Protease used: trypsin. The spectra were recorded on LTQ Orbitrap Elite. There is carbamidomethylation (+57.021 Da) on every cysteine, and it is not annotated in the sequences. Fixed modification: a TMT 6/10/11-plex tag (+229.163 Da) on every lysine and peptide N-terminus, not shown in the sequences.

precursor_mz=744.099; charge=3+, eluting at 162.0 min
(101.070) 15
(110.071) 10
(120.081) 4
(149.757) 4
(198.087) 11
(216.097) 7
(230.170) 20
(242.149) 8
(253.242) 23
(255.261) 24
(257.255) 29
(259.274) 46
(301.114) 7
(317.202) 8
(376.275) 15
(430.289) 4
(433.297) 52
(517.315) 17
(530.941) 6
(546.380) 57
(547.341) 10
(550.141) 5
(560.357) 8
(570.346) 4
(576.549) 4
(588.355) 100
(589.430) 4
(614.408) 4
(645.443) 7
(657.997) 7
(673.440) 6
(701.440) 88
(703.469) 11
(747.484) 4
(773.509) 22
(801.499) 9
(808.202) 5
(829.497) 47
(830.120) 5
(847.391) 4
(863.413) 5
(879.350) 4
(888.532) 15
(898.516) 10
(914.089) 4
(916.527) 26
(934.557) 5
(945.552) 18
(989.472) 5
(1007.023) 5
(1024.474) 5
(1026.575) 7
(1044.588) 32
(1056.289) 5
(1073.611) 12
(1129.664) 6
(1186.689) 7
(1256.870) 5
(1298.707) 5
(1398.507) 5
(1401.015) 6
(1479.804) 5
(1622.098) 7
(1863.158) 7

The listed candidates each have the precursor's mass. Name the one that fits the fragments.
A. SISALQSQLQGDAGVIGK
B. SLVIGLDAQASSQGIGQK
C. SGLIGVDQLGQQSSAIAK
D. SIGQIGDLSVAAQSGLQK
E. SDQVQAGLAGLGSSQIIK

A

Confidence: secure
Fragment annotation:
101.070 imm. Q
198.087 int. QS-H2O
216.097 int. QS
230.170 tag ion
242.149 int. LQ
301.114 int. QGD
317.202 b1
376.275 y1
430.289 b2
433.297 y2
517.315 b3
546.380 y3
560.357 a4
570.346 b4-H2O
588.355 b4
645.443 y4
673.440 a5
701.440 b5
773.509 y6
801.499 a6
829.497 b6
888.532 y7
898.516 b7-H2O
916.527 b7
945.552 y8
1026.575 b8-H2O
1044.588 b8
1073.611 y9
1186.689 y10